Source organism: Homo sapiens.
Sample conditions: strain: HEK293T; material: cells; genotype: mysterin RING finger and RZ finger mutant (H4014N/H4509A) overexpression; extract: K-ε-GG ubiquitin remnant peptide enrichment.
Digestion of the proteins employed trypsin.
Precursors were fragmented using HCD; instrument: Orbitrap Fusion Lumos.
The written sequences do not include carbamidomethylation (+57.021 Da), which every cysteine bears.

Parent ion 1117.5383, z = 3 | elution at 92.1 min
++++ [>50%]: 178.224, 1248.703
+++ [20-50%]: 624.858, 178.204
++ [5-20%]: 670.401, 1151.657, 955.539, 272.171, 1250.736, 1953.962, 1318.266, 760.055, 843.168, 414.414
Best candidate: EENDLGLFGYWQTEEYQPPVAVDGK[GG]VPR, toss-up, 60% / anything else, toss-up, 40%
Measured neutral mass: 3349.593 Da
Fragment assignments:
- y2, 272.171
- y11++, 624.858
- y5, 670.401
- y8, 955.539
- y10, 1151.657
- y11, 1248.703